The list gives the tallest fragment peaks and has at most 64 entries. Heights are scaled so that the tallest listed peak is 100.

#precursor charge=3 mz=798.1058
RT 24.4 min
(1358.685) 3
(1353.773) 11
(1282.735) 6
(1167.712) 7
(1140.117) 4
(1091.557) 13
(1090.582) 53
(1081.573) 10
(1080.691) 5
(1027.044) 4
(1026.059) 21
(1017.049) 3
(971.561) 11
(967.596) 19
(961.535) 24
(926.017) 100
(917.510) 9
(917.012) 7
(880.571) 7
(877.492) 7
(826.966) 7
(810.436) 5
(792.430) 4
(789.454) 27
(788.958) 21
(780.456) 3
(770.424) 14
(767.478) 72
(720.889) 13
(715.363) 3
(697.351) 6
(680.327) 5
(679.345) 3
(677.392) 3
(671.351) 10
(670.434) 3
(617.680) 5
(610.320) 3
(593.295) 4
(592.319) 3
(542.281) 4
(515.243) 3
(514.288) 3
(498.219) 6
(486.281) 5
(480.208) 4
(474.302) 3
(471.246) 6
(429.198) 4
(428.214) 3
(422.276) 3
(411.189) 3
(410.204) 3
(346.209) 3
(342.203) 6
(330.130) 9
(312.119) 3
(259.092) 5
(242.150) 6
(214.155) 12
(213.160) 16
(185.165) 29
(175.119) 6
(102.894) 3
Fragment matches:
- y16++, 926.017
- y19++, 1090.582
- a2, 185.165
- y17++, 961.535
- y18++, 1026.059
- b2, 213.160
- y13++, 770.424
- y12++, 720.889
- y7, 971.561
- y11++, 671.351
- y19-H2O++, 1081.573
- y16-NH3++, 917.510
- internal-EEA, 330.130
- y16-H2O++, 917.012
- y15++, 877.492
- y14++, 826.966
- b4, 471.246
- b3, 342.203
- y1, 175.119
- internal-EE, 259.092
- y7++, 486.281
- y20++, 1140.117
- internal-VEEA, 429.198
- b5, 542.281
- parent-NH3+++, 792.430
- y18-H2O++, 1017.049
- a5, 514.288
- internal-EEA-H2O, 312.119
- y9++, 592.319
Proposed peptides: {"LVEEAPTLVVGTPDHVKEFRR": "high"}
Modified residues: none
Monoisotopic mass: 2391.2910 Da
Precursor mass error: +1.9 ppm
Backbone bonds with an ion: 13 of 20
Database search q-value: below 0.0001
Neutral mass: 2391.296 Da
Another precursor seems to contribute: QIADSLSIPPVKAGAK/2 at m/z 797.96, with b2 242.150, y4 346.209, b4 428.214, y5 474.302, b5 515.243, b7 715.363, y8 767.478, y10 967.596, y12 1167.712, y13 1282.735, y14 1353.773

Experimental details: Sample: Akkermansia muciniphila ATCC BAA-835. The sample: strain: MucT (ATCC BAA-835); material: cells; medium: basal medium; treatment: vehicle control; time: 12 h. enzyme=trypsin. Instrument: Orbitrap Exploris 480, HCD.